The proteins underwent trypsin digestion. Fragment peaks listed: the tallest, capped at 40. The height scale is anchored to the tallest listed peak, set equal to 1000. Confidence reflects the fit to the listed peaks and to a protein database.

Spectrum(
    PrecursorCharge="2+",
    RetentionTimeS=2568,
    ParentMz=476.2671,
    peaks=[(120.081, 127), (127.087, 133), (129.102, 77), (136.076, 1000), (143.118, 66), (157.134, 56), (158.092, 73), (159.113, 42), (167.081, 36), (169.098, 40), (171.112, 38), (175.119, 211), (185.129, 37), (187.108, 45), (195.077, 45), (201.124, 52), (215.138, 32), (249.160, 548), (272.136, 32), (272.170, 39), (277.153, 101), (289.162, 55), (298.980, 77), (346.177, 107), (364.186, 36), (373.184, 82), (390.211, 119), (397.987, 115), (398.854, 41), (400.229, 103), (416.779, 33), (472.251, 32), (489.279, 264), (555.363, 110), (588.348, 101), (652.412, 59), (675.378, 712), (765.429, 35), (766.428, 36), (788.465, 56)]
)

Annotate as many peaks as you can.
175.12	y1
289.16	y3
390.21	y4
489.28	y5
588.35	y6
675.38	y7
788.47	y8
277.15	b2
364.19	b3
158.09	y1-17
272.14	y3-17
373.18	y4-17
472.25	y5-17
346.18	b3-18
249.16	a2
159.11	internal SV-28
169.10	internal SV-18
187.11	internal SV
201.12	internal LS
136.08	imm Y

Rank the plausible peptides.
YLSVVTGGR
Confidence: 0.99

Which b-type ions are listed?
b2 and b3.

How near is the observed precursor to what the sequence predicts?
Compared with the calculated m/z (476.2665), the error amounts to +1.2 ppm.